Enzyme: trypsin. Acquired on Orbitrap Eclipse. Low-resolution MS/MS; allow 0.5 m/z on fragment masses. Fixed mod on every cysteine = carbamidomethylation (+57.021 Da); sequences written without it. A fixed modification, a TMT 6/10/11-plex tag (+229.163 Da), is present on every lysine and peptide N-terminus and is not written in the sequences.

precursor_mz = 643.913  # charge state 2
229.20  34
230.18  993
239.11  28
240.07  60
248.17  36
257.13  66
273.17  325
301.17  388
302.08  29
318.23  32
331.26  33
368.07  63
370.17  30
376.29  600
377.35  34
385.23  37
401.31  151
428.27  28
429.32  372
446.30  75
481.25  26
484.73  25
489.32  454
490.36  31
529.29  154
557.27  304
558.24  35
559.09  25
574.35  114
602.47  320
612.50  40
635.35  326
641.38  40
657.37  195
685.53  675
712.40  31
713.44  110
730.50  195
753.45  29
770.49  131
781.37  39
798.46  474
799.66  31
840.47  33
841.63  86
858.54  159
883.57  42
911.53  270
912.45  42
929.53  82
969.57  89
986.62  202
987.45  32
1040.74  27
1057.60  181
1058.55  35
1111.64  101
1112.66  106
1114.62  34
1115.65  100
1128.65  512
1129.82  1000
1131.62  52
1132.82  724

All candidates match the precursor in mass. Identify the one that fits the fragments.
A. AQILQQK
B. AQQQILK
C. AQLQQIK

Selected: B, AQQQILK. Matched b and y ions: 6 for A, 12 for B and 8 for C.

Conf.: firm
Explained peaks: a1 = 273.17, b1 = 301.17, y1 = 376.29, y1 13C = 377.35, a2 = 401.31, b2 = 429.32, y2 = 489.32, y2 13C = 490.36, a3 = 529.29, b3 = 557.27, b3 13C = 558.24, y3 = 602.47, a4 = 657.37, b4 = 685.53, y4-NH3 = 713.44, y4 = 730.50, a5 = 770.49, b5-NH3 = 781.37, b5 = 798.46, b5 13C = 799.66, y5-NH3 = 841.63, y5 = 858.54, a6 = 883.57, b6 = 911.53, b6 13C = 912.45, y6-NH3 = 969.57, y6 = 986.62, y6 13C = 987.45